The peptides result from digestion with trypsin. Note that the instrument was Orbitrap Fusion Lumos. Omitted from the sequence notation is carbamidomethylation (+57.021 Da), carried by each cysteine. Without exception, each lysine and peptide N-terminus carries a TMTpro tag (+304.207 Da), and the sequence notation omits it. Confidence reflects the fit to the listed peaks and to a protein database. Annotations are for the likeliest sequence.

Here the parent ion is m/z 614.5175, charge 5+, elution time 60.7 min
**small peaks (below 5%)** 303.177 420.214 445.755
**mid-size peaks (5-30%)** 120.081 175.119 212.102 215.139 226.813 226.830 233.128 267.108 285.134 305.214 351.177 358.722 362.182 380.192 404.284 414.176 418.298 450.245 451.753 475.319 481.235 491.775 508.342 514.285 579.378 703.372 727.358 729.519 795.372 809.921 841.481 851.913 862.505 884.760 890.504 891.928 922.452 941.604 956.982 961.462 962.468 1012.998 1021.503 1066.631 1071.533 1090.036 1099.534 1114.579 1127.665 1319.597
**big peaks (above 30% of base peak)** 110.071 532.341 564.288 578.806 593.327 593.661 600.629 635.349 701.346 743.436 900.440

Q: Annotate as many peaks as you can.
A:
y1 +R	175.119
y2 +Q	303.177
y3 +F	450.245
y4 +N	564.288
y5 +H	701.346
y5++	351.177
y7 +PY	961.462
y7++	481.235
y10 +PTC	1319.597
y12++ +NR	795.372
y13++ +I	851.913
y14++ +P	900.440
y14+++	600.629
y15++ +I	956.982
y16++ +E	1021.503
y17++ +H	1090.036
b1 +L	418.298
b2 +G	475.319
b3 +G	532.341
b5 +PN	743.436
b6 +F	890.504
b7++ +H	514.285
b8++ +E	578.806
b9++ +I	635.349
b16+++	703.372
y14-NH3++	891.928
y16-NH3++	1012.998
a6	862.505
internal PN	212.102
internal HE	267.108
internal FH	285.134
internal HEI-H2O	362.182
internal HEI	380.192
internal FHE	414.176
imm. H	110.071
imm. F	120.081
intact tag	305.214
y7 iso1	962.468

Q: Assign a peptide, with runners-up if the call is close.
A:
  LGGPNFHEIPINRPTCPYHNFQR, probability 99%

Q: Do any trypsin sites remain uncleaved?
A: There are none.

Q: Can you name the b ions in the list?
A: b1, b2, b3, b5, b6, b7, b8, b9 and b16.

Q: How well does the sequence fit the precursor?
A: The calculated m/z equals 614.5178; accordingly, the error equals -0.4 ppm.